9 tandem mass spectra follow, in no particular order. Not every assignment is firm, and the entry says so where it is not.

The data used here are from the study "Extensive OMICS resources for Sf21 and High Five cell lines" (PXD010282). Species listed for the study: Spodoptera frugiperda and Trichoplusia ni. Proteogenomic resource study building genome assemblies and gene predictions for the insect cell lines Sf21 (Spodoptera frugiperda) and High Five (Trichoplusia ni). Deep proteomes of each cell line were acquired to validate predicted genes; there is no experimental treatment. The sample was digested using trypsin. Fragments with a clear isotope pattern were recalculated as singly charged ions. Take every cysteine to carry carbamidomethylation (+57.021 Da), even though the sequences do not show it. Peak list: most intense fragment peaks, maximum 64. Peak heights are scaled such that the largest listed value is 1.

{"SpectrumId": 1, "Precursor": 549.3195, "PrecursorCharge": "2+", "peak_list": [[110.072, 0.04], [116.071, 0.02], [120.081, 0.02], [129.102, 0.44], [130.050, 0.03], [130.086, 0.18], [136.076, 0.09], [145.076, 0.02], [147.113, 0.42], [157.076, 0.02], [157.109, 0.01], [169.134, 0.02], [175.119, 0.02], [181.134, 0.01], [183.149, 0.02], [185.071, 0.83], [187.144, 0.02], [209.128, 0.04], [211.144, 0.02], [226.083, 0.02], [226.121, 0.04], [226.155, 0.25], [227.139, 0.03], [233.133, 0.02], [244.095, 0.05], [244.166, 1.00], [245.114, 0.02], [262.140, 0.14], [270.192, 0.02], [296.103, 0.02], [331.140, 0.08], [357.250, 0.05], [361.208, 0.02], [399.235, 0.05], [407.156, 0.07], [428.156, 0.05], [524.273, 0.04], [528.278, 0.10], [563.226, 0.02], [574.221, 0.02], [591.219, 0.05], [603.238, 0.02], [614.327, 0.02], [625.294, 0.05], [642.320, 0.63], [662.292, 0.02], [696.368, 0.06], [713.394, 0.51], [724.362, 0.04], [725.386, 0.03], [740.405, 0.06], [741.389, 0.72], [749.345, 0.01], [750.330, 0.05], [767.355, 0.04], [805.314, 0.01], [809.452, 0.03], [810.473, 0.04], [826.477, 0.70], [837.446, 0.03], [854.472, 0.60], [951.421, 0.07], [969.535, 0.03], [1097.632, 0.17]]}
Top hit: RLEENVLPK
Confidence: 99%
Close rivals: nothing close
Formula: C48H84N14O15
Precursor error: +0.4 ppm
Assignments:
m/z 147.11: y1+
m/z 244.17: y2+
m/z 357.25: y3+
m/z 270.19: b2+
m/z 399.24: b3+
m/z 528.28: b4+
m/z 642.32: b5+
m/z 741.39: b6+
m/z 854.47: b7+
m/z 129.10: y1-H2O+
m/z 130.09: y1-NH3+
m/z 226.16: y2-H2O+
m/z 227.14: y2-NH3+
m/z 625.29: b5-NH3+
m/z 724.36: b6-NH3+
m/z 837.45: b7-NH3+
m/z 614.33: a5+
m/z 713.39: a6+
m/z 826.48: a7+
m/z 1097.63: precursor+
m/z 183.15: int LP-CO
m/z 211.14: int LP
m/z 226.08: int EN-H2O
m/z 244.10: int EN

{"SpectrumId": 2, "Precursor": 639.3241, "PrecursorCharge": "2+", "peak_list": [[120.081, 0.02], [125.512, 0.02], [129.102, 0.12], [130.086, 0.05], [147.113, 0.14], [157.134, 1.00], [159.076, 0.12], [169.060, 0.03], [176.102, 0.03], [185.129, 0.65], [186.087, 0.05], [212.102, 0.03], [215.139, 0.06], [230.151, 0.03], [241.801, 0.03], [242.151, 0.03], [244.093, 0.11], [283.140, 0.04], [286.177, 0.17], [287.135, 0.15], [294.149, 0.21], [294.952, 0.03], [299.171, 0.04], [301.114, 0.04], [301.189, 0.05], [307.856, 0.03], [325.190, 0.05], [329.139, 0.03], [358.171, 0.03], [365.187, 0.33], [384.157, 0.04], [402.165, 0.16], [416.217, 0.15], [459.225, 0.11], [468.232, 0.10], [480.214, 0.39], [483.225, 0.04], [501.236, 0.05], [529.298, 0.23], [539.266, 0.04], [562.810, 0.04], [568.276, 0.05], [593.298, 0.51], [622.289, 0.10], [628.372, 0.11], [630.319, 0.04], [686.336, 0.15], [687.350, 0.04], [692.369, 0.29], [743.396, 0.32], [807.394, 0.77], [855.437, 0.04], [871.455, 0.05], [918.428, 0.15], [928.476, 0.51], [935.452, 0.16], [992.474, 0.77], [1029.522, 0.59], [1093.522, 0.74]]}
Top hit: ALTGQDVLDAM[Oxidation]K
Confidence: 99%
Close rivals: nothing close
Formula: C53H92N14O20S
Precursor error: +0.3 ppm
Assignments:
m/z 147.11: y1+
m/z 294.15: y2+
m/z 365.19: y3+
m/z 480.21: y4+
m/z 593.30: y5+
m/z 692.37: y6+
m/z 807.39: y7+
m/z 935.45: y8+
m/z 468.23: y8++
m/z 992.47: y9+
m/z 1093.52: y10+
m/z 185.13: b2+
m/z 286.18: b3+
m/z 129.10: y1-H2O+
m/z 130.09: y1-NH3+
m/z 230.15: y2-CH4SO+
m/z 301.19: y3-CH4SO+
m/z 416.22: y4-CH4SO+
m/z 529.30: y5-CH4SO+
m/z 628.37: y6-CH4SO+
m/z 743.40: y7-CH4SO+
m/z 871.46: y8-CH4SO+
m/z 918.43: y8-NH3+
m/z 459.23: y8-H2O++
m/z 928.48: y9-CH4SO+
m/z 1029.52: y10-CH4SO+
m/z 325.19: b4-H2O+
m/z 568.28: b6-H2O+
m/z 157.13: a2+
m/z 630.32: precursor-H2O++
m/z 159.08: int TG
m/z 186.09: int GQ
m/z 215.14: int LT
m/z 244.09: int QD
m/z 287.14: int TGQ
m/z 301.11: int GQD
m/z 402.17: int TGQD

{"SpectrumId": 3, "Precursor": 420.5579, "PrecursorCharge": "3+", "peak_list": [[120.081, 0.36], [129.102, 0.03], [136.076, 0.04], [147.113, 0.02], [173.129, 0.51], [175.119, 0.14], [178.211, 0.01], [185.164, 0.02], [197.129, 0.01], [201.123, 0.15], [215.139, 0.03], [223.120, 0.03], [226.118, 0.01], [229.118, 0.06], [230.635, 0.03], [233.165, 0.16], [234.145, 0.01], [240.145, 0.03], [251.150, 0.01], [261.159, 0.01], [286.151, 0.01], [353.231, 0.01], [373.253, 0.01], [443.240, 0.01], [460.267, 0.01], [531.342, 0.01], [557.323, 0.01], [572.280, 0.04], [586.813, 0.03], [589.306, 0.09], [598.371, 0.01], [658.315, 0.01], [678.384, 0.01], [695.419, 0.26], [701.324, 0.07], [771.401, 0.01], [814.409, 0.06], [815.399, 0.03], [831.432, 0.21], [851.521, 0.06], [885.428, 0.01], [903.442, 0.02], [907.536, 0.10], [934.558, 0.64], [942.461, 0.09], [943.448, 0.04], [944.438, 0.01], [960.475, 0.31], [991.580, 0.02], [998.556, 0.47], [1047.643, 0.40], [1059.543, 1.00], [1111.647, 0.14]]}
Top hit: SLVELEERER
Confidence: 99%
Close rivals: nothing close
Formula: C52H90N16O20
Precursor error: +0.1 ppm
Assignments:
m/z 175.12: y1+
m/z 460.27: y3+
m/z 230.64: y3++
m/z 589.31: y4+
m/z 831.43: y6+
m/z 960.48: y7+
m/z 1059.54: y8+
m/z 586.81: y9++
m/z 201.12: b2+
m/z 286.15: y2-H2O+
m/z 443.24: y3-NH3+
m/z 572.28: y4-NH3+
m/z 701.32: y5-NH3+
m/z 814.41: y6-NH3+
m/z 942.46: y7-H2O+
m/z 943.45: y7-NH3+
m/z 173.13: a2+
m/z 229.12: int VE

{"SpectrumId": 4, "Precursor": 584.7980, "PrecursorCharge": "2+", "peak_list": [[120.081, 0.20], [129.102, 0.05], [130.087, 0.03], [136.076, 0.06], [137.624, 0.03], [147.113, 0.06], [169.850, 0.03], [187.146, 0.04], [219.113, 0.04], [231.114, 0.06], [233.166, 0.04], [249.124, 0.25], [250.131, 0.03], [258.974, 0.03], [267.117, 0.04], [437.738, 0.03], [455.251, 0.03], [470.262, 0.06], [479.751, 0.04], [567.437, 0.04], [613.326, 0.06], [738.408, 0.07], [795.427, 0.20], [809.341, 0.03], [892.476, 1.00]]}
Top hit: EFPGSIYVEK
Confidence: 90%
Close rivals: nothing close
Formula: C55H81N11O17
Precursor error: +0.2 ppm
Assignments:
m/z 147.11: y1+
m/z 738.41: y6+
m/z 795.43: y7+
m/z 892.48: y8+
m/z 129.10: y1-H2O+
m/z 130.09: y1-NH3+
m/z 437.74: y8-H2O++
m/z 249.12: a2+
m/z 120.08: Imm-F
m/z 136.08: Imm-Y

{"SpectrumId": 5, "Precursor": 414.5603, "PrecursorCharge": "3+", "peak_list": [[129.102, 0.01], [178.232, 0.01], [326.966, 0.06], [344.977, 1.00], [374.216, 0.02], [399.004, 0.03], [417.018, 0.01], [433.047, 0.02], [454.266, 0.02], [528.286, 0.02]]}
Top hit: DKPLPVAM[Oxidation]GAAR
Confidence: 60%
Close rivals: something unlisted, 40%
Assignments:
m/z 374.22: y4+
m/z 454.27: b4+
m/z 528.29: y6-CH4SO+

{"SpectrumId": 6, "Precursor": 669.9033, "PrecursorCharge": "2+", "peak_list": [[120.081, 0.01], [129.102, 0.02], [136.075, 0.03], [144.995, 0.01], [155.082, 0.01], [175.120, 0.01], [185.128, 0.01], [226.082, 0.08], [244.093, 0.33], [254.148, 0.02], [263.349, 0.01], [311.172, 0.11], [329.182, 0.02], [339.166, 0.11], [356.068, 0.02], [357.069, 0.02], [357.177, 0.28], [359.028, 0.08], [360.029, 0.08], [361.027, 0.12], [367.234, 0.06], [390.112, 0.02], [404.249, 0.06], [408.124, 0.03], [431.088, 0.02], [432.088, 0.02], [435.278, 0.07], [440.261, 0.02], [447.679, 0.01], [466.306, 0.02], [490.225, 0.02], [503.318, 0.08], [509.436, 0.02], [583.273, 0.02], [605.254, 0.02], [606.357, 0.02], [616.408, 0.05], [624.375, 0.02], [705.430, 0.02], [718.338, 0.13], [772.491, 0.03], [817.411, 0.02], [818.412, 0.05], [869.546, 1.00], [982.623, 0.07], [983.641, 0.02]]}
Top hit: ENLLPGVIVGTVK
Confidence: 99%
Close rivals: nothing close
Formula: C61H107N15O18
Precursor error: +0.1 ppm
Assignments:
m/z 404.25: y4+
m/z 503.32: y5+
m/z 616.41: y6+
m/z 772.49: y8+
m/z 869.55: y9+
m/z 435.28: y9++
m/z 982.62: y10+
m/z 244.09: b2+
m/z 357.18: b3+
m/z 129.10: y1-H2O+
m/z 226.08: b2-H2O+
m/z 339.17: b3-H2O+
m/z 329.18: a3+
m/z 155.08: int PG
m/z 254.15: int PGV
m/z 367.23: int LPGV
m/z 466.31: int PGVIV

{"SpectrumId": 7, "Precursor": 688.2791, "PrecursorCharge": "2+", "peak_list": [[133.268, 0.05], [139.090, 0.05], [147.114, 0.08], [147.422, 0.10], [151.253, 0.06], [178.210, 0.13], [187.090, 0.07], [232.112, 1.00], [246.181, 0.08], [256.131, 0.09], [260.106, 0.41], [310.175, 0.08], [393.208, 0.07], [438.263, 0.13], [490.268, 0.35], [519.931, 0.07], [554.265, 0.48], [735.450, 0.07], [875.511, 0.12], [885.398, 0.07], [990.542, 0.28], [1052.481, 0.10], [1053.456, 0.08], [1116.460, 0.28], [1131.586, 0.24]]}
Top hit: CVMNEGMPM[Oxidation]YK
Confidence: 90%
Close rivals: nothing close
Formula: C56H90N14O18S4
Precursor error: -0.3 ppm
Assignments:
m/z 147.11: y1+
m/z 310.18: y2+
m/z 554.27: y4+
m/z 1116.46: y9+
m/z 260.11: b2+
m/z 490.27: y4-CH4SO+
m/z 232.11: a2+

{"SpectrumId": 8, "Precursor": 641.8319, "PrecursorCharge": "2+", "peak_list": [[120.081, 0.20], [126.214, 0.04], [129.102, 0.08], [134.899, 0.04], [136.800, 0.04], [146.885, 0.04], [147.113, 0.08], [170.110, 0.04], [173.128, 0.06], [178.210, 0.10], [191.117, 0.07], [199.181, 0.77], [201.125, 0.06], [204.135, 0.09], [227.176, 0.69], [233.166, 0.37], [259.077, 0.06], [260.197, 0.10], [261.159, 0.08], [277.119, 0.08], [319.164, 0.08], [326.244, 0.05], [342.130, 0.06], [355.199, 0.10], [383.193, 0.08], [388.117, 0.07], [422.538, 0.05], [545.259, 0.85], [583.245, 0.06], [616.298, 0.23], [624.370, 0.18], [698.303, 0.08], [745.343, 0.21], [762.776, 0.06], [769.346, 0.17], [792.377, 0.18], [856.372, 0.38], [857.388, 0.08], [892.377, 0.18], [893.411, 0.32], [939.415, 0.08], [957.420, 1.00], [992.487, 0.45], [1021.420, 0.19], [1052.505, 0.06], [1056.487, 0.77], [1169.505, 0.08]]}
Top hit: LIVTSATM[Oxidation]DSTK
Confidence: 99%
Close rivals: nothing close
Formula: C53H95N13O21S
Precursor error: +0.5 ppm
Assignments:
m/z 147.11: y1+
m/z 698.30: y6+
m/z 769.35: y7+
m/z 856.37: y8+
m/z 957.42: y9+
m/z 1056.49: y10+
m/z 227.18: b2+
m/z 326.24: b3+
m/z 129.10: y1-H2O+
m/z 792.38: y8-CH4SO+
m/z 939.42: y9-H2O+
m/z 992.49: y10-CH4SO+
m/z 199.18: a2+
m/z 173.13: int VT-CO
m/z 201.13: int VT

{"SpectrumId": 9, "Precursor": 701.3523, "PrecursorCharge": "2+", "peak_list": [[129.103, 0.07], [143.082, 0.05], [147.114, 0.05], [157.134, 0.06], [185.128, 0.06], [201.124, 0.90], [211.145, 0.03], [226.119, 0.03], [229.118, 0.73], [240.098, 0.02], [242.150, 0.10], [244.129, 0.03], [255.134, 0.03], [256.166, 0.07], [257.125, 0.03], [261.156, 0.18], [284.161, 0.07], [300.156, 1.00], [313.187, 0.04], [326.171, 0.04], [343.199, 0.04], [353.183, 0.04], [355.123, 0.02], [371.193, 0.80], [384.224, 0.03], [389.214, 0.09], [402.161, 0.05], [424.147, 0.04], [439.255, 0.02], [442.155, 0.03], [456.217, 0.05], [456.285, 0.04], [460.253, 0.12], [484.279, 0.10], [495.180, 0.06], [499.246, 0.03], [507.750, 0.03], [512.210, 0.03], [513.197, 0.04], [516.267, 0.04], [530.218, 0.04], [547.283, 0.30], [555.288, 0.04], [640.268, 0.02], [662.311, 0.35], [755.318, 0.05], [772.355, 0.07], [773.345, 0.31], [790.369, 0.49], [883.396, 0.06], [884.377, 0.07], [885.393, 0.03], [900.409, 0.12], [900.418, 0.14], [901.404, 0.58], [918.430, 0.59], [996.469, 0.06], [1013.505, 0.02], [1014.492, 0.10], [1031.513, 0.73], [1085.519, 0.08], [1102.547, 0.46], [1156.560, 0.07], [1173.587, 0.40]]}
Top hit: DIAALQQDSAQNK
Confidence: 99%
Close rivals: nothing close
Formula: C57H96N18O23
Precursor error: +0.3 ppm
Assignments:
m/z 147.11: y1+
m/z 261.16: y2+
m/z 389.21: y3+
m/z 460.25: y4+
m/z 547.28: y5+
m/z 662.31: y6+
m/z 790.37: y7+
m/z 918.43: y8+
m/z 1031.51: y9+
m/z 1102.55: y10+
m/z 1173.59: y11+
m/z 229.12: b2+
m/z 300.16: b3+
m/z 371.19: b4+
m/z 484.28: b5+
m/z 129.10: y1-H2O+
m/z 244.13: y2-NH3+
m/z 772.36: y7-H2O+
m/z 773.35: y7-NH3+
m/z 900.42: y8-H2O+
m/z 901.40: y8-NH3+
m/z 1014.49: y9-NH3+
m/z 507.75: y9-NH3++
m/z 1085.52: y10-NH3+
m/z 1156.56: y11-NH3+
m/z 353.18: b4-H2O+
m/z 996.47: b10-NH3+
m/z 201.12: a2+
m/z 343.20: a4+
m/z 456.29: a5+
m/z 143.08: int AA
m/z 157.13: int IA-CO
m/z 185.13: int IA
m/z 242.15: int LQ
m/z 256.17: int IAA
m/z 257.13: int QQ
m/z 313.19: int ALQ
m/z 384.22: int AALQ
m/z 402.16: int QDSA